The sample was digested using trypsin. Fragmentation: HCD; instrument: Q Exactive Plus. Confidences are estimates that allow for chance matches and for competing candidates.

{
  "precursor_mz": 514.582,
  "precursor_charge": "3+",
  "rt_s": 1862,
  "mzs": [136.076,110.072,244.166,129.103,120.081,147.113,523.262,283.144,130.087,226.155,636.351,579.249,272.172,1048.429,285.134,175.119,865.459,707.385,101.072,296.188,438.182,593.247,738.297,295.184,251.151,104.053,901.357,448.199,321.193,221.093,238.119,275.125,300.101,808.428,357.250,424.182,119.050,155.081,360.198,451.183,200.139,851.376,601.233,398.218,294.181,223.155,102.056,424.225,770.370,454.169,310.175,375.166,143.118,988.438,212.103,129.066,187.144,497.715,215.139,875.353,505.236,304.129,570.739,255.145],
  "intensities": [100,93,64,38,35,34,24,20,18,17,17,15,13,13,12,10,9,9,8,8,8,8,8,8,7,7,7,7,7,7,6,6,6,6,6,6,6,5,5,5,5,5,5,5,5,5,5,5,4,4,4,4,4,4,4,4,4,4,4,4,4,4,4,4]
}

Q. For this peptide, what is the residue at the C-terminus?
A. Lysine, written K.

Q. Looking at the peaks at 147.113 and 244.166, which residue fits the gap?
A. The peaks are 97.053 apart, matching proline (P) with residue mass 97.053.

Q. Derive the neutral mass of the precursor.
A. Computed: 1540.724 Da. Method: (m/z − 1.00728) × 3.

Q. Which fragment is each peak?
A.
ion	m/z
immonium H	110.072
immonium F	120.081
y1-H2O	129.103
y1-NH3	130.087
immonium Y	136.076
y1	147.113
int(HI-CO)	223.155
y2-H2O	226.155
y2	244.166
int(HI)	251.151
int(HH)	275.125
a2	283.144
int(FH)	285.134
y5++	321.193
y3	357.250
int(FHI)	398.218
b3	448.199
b7++	451.183
int(HNSD)	454.169
b9++	593.247
b7	901.357
b8	1048.429

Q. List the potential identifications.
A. YFHHNSDFHIPK
How sure: firm, 99%
Also possible: -